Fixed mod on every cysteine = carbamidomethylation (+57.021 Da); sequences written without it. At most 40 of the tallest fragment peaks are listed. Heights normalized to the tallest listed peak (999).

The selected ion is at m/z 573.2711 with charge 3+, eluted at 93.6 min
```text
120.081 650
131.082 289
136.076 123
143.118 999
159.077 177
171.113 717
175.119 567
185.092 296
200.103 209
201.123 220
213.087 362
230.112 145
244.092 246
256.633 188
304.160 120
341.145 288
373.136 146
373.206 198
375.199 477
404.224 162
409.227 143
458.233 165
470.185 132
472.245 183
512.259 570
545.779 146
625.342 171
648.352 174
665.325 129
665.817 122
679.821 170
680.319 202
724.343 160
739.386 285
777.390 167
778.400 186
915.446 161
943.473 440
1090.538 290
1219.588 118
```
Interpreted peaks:
mz,ion
120.081,Imm-F
131.082,a2
159.077,b2
175.119,y1
185.092,PD-CO internal
213.087,PD internal
244.092,DQ internal
256.633,y4 2+
304.160,y2
341.145,PDQ internal
373.136,DQE internal
375.199,y3
472.245,y8 2+
512.259,y4
545.779,y9 2+
625.342,y5
665.325,y11-H2O 2+
665.817,y11-NH3 2+
739.386,y6
943.473,y8
1090.538,y9
1219.588,y10
Top candidate: GTPDQEFGFNLHAER, probability 99%
Elemental formula: C75H108N22O25
Monoisotopic mass: 1716.7856 Da
Mass error: +3.4 ppm
Explained intensity: 59%
Bonds covered: 10 of 14
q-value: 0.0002
From protein: Na(+)/H(+) exchange regulatory cofactor-like protein nrfl-1 (nrfl-1, G5EDM4)
Position in protein: 149-163
Taxon: Caenorhabditis elegans
Neutral mass: 1716.791 Da
Order not shown by the fragments: G1-T2, P3-Q5, G8-F9

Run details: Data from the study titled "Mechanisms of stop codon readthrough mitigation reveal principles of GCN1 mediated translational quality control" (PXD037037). The study covers Caenorhabditis elegans and Homo sapiens. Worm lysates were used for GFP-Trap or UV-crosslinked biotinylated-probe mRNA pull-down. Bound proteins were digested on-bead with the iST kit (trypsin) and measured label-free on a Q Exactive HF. Digested with trypsin. The instrument in this experiment was Q Exactive HF; ions were fragmented by HCD.